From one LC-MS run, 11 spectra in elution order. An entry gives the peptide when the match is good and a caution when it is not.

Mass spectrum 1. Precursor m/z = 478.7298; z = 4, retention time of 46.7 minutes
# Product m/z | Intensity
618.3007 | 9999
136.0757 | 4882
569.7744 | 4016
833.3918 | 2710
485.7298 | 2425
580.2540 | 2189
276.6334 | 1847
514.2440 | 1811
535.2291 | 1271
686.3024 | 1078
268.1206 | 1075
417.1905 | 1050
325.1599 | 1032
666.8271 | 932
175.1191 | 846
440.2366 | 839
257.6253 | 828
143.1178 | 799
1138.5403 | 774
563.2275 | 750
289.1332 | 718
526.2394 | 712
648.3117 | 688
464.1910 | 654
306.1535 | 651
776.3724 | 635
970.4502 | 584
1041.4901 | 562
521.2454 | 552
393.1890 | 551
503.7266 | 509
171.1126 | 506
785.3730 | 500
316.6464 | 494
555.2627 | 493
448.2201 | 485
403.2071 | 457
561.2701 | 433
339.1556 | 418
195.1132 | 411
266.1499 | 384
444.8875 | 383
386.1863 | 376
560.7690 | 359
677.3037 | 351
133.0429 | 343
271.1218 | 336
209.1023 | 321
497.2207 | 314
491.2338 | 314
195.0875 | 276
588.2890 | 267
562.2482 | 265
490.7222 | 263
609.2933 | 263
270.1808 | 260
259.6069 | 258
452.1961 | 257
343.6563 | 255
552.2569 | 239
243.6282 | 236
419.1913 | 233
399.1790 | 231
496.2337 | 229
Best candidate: C(cam)KQYPPPAHGQIAC(cam)ER (prob. 0.75) or none of these (prob. 0.25)
Assignments:
- 175.1191: y1
- 464.1910: y3
- 535.2291: y4
- 268.1206: y4²⁺
- 648.3117: y5
- 776.3724: y6
- 833.3918: y7
- 970.4502: y8
- 485.7298: y8²⁺
- 1041.4901: y9
- 521.2454: y9²⁺
- 1138.5403: y10
- 569.7744: y10²⁺
- 618.3007: y11²⁺
- 666.8271: y12²⁺
- 444.8875: y12³⁺
- 289.1332: b2
- 417.1905: b3
- 209.1023: b3²⁺
- 580.2540: b4
- 677.3037: b5
- 339.1556: b5²⁺
- 259.6069: y4-NH3²⁺
- 560.7690: y10-H2O²⁺
- 609.2933: y11-H2O²⁺
- 271.1218: b2-H2O
- 399.1790: b3-H2O
- 562.2482: b4-H2O
- 563.2275: b4-NH3
- 133.0429: a1
- 552.2569: a4
- 195.0875: int HG
- 195.1132: int PP
- 266.1499: int PPA
- 306.1535: int PAH
- 403.2071: int PPAH
- 491.2338: int PAHGQ
- 588.2890: int PPAHGQ
- 136.0757: Y immonium
- 561.2701: y10-H2O²⁺+i

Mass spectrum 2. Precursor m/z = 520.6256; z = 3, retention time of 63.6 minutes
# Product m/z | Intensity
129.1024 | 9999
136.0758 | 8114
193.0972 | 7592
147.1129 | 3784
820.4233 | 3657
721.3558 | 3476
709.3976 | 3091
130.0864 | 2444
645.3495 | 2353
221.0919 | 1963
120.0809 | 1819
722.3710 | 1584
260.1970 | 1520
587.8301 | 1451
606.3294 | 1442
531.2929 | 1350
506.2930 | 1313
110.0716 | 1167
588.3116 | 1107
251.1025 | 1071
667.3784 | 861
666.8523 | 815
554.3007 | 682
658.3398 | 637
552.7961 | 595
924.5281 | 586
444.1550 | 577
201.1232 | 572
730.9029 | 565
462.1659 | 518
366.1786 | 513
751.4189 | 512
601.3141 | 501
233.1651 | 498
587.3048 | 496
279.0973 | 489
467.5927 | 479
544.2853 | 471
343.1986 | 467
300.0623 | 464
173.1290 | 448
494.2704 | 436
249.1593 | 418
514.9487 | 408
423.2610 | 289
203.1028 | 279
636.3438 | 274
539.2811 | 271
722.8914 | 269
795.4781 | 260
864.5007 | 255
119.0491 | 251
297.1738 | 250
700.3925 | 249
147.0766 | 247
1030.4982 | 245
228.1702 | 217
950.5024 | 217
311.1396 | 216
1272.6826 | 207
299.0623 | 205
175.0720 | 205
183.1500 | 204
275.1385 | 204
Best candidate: no confident match

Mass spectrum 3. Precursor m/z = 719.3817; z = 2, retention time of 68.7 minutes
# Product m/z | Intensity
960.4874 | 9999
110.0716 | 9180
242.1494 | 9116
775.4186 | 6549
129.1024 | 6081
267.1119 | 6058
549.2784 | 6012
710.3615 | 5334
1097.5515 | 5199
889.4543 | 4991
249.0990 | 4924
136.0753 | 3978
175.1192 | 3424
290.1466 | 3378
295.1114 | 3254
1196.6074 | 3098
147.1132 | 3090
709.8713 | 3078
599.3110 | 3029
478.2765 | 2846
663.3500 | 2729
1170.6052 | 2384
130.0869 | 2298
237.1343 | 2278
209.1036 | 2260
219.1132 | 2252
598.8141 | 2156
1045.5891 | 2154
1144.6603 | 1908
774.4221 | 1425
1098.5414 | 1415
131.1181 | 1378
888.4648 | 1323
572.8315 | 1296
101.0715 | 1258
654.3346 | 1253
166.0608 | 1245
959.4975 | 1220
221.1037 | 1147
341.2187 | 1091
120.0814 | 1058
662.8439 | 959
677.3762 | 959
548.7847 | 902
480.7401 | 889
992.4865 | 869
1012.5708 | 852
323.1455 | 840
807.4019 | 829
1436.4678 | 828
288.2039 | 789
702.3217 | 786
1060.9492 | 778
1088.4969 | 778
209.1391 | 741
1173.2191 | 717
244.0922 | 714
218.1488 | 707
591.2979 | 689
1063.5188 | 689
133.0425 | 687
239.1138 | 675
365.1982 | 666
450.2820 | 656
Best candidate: IQVHANPFLQN(deam)R (prob. 0.90) or IQVHANPFLQ(deam)NR (prob. 0.05)
Bonds covered: 8 of 11; Order not shown by the fragments: P7-Q10
Assignments (first sequence):
- 175.1192: y1
- 290.1466: y2
- 775.4186: y6
- 889.4543: y7
- 960.4874: y8
- 1097.5515: y9
- 549.2784: y9²⁺
- 1196.6074: y10
- 598.8141: y10²⁺
- 662.8439: y11²⁺
- 242.1494: b2
- 341.2187: b3
- 478.2765: b4
- 663.3500: b6
- 654.3346: y11-NH3²⁺
- 450.2820: a4
- 209.1036: int HA
- 209.1391: int VH-CO
- 237.1343: int VH
- 244.0922: int QN(deam)
- 323.1455: int HAN
- 101.0715: Q immonium
- 110.0716: H immonium
- 120.0814: F immonium
- 599.3110: y10²⁺+i

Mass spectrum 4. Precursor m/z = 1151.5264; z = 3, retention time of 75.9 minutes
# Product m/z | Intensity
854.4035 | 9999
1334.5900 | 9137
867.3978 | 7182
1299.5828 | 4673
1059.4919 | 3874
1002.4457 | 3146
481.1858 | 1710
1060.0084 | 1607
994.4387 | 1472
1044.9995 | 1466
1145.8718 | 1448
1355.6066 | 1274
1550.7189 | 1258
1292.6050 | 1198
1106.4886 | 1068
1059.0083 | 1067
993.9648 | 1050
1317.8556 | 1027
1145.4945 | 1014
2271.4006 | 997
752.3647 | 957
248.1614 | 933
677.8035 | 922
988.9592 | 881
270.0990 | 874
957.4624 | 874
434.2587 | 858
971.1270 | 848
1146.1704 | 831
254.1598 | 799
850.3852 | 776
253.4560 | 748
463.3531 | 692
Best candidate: RPSTFYDGQTNSPVGVC(cam)HIPMHDPYC(cam)SVTK as its M+2 isotope (prob. 0.90)
Bonds covered: 11 of 29; Order not shown by the fragments: R1-P2, S3-Y6, G8-S12, P13-V14, G15-H18, P20-M21, H22-D23, P24-C26, S27-V28, T29-K30
Assignments:
- 248.1614: y2
- 434.2587: y4
- 854.4035: y7
- 1106.4886: y9
- 1334.5900: y11
- 1292.6050: y23²⁺
- 254.1598: b2
- 752.3647: b6
- 867.3978: b7
- 677.8035: b12²⁺
- 1550.7189: b14
- 1002.4457: b18²⁺
- 1059.0083: b19²⁺
- 481.1858: int PMHD

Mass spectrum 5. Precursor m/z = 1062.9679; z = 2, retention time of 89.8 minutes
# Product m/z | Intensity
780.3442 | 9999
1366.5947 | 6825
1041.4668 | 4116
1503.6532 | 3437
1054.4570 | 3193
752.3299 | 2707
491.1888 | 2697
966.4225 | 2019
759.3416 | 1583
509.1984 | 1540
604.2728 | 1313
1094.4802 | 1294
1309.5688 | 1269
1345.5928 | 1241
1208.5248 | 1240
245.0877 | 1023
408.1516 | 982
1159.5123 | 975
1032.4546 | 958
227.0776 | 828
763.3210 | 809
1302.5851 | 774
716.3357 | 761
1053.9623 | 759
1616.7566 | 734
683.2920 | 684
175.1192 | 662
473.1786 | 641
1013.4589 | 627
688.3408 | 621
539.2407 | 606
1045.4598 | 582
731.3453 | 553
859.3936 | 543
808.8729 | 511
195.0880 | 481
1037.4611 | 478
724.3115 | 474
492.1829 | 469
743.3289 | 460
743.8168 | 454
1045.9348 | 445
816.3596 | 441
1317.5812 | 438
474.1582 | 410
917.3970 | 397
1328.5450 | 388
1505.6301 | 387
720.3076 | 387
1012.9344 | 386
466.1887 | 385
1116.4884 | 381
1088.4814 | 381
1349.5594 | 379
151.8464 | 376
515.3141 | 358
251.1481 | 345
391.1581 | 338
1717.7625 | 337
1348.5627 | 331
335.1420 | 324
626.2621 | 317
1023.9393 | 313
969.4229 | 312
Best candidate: (carb)-GSGYTLHGTNGAWPGSGFC(cam)R (prob. 0.80) or none of these (prob. 0.20)
Assignments:
- 175.1192: y1
- 539.2407: y4
- 683.2920: y6
- 780.3442: y7
- 966.4225: y8
- 1037.4611: y9
- 1094.4802: y10
- 1208.5248: y11
- 1309.5688: y12
- 1366.5947: y13
- 1503.6532: y14
- 752.3299: y14²⁺
- 808.8729: y15²⁺
- 859.3936: y16²⁺
- 245.0877: b3
- 408.1516: b4
- 509.1984: b5
- 759.3416: b7
- 816.3596: b8
- 1088.4814: b11
- 1159.5123: b12
- 1345.5928: b13
- 763.3210: y7-NH3
- 1349.5594: y13-NH3
- 743.3289: y14-H2O²⁺
- 743.8168: y14-NH3²⁺
- 227.0776: b3-H2O
- 491.1888: b5-H2O
- 604.2728: b6-H2O
- 731.3453: a7
- 1053.9623: parent-H2O²⁺
- 1054.4570: parent-NH3²⁺
- 195.0880: int HG
- 251.1481: int LH

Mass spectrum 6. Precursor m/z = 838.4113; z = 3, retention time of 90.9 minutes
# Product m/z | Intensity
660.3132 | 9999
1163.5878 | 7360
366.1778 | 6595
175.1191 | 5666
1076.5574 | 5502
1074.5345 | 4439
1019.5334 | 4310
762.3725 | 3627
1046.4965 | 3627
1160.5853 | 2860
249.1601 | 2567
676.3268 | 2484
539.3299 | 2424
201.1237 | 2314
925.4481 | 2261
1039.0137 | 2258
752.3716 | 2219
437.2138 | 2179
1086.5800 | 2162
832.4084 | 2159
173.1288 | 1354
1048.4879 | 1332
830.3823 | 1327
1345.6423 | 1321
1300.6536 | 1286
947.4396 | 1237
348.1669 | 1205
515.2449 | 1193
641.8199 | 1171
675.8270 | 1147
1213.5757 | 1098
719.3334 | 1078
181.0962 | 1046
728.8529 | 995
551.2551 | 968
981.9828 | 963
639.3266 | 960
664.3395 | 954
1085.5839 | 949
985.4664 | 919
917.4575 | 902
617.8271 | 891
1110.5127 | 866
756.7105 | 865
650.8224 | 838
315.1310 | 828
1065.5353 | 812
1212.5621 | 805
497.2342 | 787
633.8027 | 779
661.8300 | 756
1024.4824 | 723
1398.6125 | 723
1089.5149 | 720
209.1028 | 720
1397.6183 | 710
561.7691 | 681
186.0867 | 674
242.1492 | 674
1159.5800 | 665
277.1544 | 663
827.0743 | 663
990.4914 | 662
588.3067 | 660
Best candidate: DLHANIKEEYHSGPGLAMLFDR (prob. 0.75) or none of these (prob. 0.25)
Assignments:
- 175.1191: y1
- 752.3716: y6
- 1019.5334: y9
- 1076.5574: y10
- 1163.5878: y11
- 1300.6536: y12
- 650.8224: y12²⁺
- 925.4481: y16²⁺
- 981.9828: y17²⁺
- 1074.5345: y19²⁺
- 762.3725: y20³⁺
- 366.1778: b3
- 437.2138: b4
- 551.2551: b5
- 664.3395: b6
- 1213.5757: b10
- 675.8270: b11²⁺
- 719.3334: b12²⁺
- 1039.0137: b19²⁺
- 641.8199: y12-H2O²⁺
- 1065.5353: y19-H2O²⁺
- 348.1669: b3-H2O
- 201.1237: a2
- 832.4084: parent-H2O³⁺
- 186.0867: int AN
- 209.1028: int HA
- 242.1492: int GLA

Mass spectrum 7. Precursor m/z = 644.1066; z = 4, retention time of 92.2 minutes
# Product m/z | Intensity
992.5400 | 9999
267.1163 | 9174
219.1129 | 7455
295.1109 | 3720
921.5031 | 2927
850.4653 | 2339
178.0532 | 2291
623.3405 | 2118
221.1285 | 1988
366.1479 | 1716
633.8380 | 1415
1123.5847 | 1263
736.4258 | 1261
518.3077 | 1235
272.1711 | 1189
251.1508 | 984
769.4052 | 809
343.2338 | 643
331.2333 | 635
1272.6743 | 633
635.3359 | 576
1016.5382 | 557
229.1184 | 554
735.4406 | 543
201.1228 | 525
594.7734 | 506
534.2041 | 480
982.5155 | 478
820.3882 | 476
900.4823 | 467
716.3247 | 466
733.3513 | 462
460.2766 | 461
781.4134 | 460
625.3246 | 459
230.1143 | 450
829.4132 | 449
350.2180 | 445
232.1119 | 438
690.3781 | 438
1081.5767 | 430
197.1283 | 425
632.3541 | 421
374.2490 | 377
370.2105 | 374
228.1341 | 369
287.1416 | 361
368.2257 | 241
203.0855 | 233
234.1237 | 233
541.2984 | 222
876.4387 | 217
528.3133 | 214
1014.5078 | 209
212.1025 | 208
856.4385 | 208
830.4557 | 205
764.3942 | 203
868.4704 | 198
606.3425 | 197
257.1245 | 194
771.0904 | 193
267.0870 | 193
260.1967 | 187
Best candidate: LHVKPSISTFTLGQ(-nh3)VNVHNPFVR (prob. 0.30) or none of these (prob. 0.70)
Assignments:
- 518.3077: y4
- 632.3541: y5
- 769.4052: y6
- 868.4704: y7
- 982.5155: y8
- 1081.5767: y9
- 541.2984: y9²⁺
- 625.3246: y11²⁺
- 856.4385: y15²⁺
- 251.1508: b2
- 350.2180: b3
- 606.3425: b11²⁺

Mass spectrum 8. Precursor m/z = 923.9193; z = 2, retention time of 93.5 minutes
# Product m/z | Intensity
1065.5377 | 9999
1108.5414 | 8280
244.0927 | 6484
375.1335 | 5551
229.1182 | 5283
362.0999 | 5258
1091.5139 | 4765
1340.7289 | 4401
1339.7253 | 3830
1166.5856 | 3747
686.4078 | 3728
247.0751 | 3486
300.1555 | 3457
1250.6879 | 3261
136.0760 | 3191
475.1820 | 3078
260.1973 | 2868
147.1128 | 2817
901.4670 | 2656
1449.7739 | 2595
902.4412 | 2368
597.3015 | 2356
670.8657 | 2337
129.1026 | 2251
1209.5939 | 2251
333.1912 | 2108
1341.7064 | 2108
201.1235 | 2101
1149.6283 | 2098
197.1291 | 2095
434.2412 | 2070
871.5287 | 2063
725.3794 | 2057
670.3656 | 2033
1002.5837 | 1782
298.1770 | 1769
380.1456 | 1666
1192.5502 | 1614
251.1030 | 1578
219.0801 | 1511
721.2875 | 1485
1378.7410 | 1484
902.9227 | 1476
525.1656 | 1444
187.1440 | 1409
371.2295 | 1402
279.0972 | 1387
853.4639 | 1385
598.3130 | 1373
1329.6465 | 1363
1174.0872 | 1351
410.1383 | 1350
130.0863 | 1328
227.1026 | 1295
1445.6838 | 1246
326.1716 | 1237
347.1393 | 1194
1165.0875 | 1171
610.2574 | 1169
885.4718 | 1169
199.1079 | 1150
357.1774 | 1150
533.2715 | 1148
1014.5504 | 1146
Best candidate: no peptide assigned

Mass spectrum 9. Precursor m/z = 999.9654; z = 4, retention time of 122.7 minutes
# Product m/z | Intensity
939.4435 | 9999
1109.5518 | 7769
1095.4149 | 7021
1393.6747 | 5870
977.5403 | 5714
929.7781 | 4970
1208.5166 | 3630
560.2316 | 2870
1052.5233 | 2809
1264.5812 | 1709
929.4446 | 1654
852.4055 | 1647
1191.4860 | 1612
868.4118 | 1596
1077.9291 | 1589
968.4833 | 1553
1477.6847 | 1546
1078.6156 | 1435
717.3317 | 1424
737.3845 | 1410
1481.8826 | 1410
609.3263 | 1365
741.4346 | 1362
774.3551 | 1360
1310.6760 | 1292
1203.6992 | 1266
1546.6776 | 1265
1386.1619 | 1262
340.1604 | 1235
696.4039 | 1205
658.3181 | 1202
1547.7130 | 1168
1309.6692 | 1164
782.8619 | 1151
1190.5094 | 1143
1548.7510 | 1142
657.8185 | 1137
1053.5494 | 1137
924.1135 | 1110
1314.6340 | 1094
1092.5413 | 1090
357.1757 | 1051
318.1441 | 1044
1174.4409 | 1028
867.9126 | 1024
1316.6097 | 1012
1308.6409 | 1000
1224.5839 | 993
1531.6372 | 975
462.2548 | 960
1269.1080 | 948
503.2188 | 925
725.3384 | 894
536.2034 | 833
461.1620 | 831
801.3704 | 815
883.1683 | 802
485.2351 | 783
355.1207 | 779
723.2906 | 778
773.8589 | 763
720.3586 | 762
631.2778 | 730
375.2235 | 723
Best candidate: SGNSDVYENEIPGGQYTNLHFQAYSLGLSDQFSDIK as its M+3 isotope (prob. 0.55) or SGNSDVYENEIPGGQYTN(deam)LHFQAYSLGLSDQFSDIK as its M+2 isotope (prob. 0.30) or SGNSDVYENEIPGGQYTNLHFQ(deam)AYSLGLSDQFSDIK as its M+2 isotope (prob. 0.05)
Assignments (first sequence):
- 375.2235: y3
- 462.2548: y4
- 609.3263: y5
- 737.3845: y6
- 852.4055: y7
- 939.4435: y8
- 1052.5233: y9
- 1109.5518: y10
- 1309.6692: y12
- 1393.6747: y25²⁺
- 929.4446: y25³⁺
- 461.1620: b5
- 560.2316: b6
- 723.2906: b7
- 1095.4149: b10
- 1208.5166: b11
- 720.3586: y6-NH3
- 1092.5413: y10-NH3
- 1190.5094: b11-H2O
- 1191.4860: b11-NH3
- 340.1604: int PGGQ
- 357.1757: int NEI
- 929.7781: y25³⁺+i
- 1310.6760: y12+i

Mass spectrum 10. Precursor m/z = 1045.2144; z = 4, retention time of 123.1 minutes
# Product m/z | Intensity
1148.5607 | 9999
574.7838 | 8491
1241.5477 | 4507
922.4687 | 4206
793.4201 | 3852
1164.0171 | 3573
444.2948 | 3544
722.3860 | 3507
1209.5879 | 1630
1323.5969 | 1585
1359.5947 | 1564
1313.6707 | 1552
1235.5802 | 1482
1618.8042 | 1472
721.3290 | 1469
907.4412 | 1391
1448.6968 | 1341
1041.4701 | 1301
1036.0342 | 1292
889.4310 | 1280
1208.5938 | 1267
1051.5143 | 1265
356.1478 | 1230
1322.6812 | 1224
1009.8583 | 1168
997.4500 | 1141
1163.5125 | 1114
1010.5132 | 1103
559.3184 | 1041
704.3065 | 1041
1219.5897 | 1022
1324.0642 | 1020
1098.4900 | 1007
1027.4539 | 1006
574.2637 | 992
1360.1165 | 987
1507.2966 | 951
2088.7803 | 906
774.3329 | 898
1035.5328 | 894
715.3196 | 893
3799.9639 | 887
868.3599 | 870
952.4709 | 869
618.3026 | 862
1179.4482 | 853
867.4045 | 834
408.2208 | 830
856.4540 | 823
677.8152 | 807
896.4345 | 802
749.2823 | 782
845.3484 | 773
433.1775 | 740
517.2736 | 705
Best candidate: LSNQMFSVGSGSTYAYGVMDSGYKYDMSPEEAYDLGVR as its M+3 isotope (prob. 0.90)
Bonds covered: 13 of 37; Order not shown by the fragments: L1-M5, S7-V8, G9-Y16, G17-V18, M19-M27, L35-R38
Assignments:
- 444.2948: y4
- 559.3184: y5
- 722.3860: y6
- 793.4201: y7
- 922.4687: y8
- 1051.5143: y9
- 1148.5607: y10
- 574.7838: y10²⁺
- 1235.5802: y11
- 618.3026: y11²⁺
- 1163.5125: y20²⁺
- 1241.5477: y22²⁺
- 574.2637: b5
- 721.3290: b6
- 907.4412: b8
- 704.3065: b6-NH3
- 889.4310: b8-H2O
- 356.1478: int PEE
- 433.1775: int VMDS
- 1164.0171: y20²⁺+i

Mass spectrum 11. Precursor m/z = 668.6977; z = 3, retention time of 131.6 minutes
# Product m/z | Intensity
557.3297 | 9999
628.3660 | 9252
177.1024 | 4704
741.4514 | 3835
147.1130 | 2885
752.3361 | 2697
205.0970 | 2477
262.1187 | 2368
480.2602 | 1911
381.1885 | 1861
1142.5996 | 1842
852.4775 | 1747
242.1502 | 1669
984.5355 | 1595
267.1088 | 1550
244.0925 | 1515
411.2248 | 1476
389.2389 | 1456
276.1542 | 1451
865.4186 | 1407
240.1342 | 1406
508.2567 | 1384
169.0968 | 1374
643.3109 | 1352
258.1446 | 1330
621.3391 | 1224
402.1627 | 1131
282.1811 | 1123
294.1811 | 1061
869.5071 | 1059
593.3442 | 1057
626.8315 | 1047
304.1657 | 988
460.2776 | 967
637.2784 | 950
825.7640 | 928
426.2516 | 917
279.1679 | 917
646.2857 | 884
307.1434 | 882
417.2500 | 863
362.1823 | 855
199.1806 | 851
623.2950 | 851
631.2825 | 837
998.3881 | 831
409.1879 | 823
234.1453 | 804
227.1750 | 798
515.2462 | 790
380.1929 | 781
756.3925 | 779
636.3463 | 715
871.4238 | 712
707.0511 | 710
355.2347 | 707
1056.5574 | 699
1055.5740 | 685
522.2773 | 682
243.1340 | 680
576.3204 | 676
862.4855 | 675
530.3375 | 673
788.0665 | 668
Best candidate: GFGFVLLQSADQIAPAIEK (prob. 0.75) or none of these (prob. 0.25)
Assignments:
- 147.1130: y1
- 276.1542: y2
- 389.2389: y3
- 460.2776: y4
- 557.3297: y5
- 279.1679: y5²⁺
- 628.3660: y6
- 741.4514: y7
- 869.5071: y8
- 984.5355: y9
- 1055.5740: y10
- 1142.5996: y11
- 205.0970: b2
- 262.1187: b3
- 409.1879: b4
- 508.2567: b5
- 621.3391: b6
- 862.4855: b8
- 258.1446: y2-H2O
- 852.4775: y8-NH3
- 426.2516: y8-H2O²⁺
- 626.8315: y12-H2O²⁺
- 177.1024: a2
- 480.2602: a5
- 593.3442: a6
- 169.0968: int AP
- 199.1806: int LL-CO
- 227.1750: int LL
- 240.1342: int APA
- 242.1502: int LQ
- 243.1340: int IE
- 244.0925: int DQ
- 282.1811: int IAP
- 304.1657: int GFV
- 355.2347: int LLQ
- 402.1627: int QSAD
- 411.2248: int PAIE
- 417.2500: int GFVL

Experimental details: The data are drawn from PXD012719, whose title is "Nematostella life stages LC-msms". Biological source: Nematostella vectensis. The protease used was trypsin. For these measurements the instrument was Q Exactive and fragmentation was done by HCD.